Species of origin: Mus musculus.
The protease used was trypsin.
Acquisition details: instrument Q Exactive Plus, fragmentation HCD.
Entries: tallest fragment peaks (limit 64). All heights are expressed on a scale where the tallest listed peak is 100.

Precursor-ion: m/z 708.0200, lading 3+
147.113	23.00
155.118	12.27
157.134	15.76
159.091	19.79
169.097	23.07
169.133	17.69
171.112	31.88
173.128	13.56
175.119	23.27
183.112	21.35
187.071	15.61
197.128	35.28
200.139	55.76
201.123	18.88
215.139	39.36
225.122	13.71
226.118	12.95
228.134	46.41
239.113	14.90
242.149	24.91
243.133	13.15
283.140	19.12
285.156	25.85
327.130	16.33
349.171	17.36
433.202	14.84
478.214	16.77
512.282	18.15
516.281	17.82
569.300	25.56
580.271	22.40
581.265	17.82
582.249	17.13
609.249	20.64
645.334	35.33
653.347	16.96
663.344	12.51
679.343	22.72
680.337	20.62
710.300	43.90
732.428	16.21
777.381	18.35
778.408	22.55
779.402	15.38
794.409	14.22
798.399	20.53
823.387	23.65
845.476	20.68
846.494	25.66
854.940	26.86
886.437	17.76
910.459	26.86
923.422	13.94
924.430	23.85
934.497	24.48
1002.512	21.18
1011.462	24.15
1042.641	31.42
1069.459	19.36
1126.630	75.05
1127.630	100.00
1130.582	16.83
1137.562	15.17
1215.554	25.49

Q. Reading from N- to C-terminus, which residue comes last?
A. K, that is, lysine.

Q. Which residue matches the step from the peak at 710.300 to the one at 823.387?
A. Between the peaks lies a gap of 113.087, matching leucine or isoleucine (L/I), for which the residue mass is 113.084.

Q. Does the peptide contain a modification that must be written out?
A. No reportable modification.

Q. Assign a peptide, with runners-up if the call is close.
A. NLGINPANIGFSTLTMESDK
Confidence: 99%
Alternatives: none in contention

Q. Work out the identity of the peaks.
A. y1 147.11, a2 200.14, b2 228.13, internal NPA 283.14, b3 285.16, y3 349.17, y4 478.21, b5 512.28, y5 609.25, b7-NH3 663.34, y6 710.30, b8-NH3 777.38, b8 794.41, y7 823.39, y17-H2O++ 910.46, y8 924.43, y9 1011.46, y11 1215.55

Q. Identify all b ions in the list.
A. b2, b3, b5 and b8.

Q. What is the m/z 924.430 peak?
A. m/z 924.430 corresponds to y8, i.e. the last 8 residues (TLTMESDK), charge 1+.

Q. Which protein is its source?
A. Clathrin heavy chain 1 (Cltc, Q68FD5), residues 17 to 36; number of other genes with the same peptide: 1.

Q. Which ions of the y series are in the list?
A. y1, y3, y4, y5, y6, y7, y8, y9 and y11.